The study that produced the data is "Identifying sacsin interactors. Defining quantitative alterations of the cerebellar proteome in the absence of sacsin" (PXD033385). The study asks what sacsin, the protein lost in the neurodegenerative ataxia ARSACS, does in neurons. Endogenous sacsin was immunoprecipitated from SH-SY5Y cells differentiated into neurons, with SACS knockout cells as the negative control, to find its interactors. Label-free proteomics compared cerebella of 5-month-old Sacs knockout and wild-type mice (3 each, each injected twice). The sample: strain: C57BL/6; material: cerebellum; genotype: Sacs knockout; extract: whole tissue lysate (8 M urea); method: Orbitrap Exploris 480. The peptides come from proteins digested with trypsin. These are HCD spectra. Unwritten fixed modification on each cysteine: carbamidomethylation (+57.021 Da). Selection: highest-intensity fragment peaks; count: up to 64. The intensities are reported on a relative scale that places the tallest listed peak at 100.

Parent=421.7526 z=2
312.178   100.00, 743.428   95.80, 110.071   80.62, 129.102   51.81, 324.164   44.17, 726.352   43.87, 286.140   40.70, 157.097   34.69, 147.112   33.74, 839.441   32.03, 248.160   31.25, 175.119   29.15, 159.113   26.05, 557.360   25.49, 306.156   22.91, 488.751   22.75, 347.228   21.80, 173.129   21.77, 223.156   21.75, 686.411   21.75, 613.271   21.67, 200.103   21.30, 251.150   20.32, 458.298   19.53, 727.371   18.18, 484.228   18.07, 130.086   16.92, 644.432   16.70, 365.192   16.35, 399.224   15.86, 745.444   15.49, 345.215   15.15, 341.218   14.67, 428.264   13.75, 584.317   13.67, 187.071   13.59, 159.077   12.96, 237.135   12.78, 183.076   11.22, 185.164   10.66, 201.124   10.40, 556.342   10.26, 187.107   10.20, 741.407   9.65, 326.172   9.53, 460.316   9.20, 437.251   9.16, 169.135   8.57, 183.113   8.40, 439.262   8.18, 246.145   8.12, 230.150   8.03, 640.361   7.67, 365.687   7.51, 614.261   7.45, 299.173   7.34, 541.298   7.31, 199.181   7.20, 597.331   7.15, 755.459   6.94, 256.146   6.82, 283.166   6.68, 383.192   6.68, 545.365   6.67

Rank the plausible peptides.
[+43.0058]-LEPIISK [90%]

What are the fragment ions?
147.112 (y1) | 347.228 (y3) | 460.316 (y4) | 557.360 (y5) | 686.411 (y6) | 157.097 (b1) | 286.140 (b2) | 383.192 (b3) | 130.086 (y1-17) | 129.102 (a1)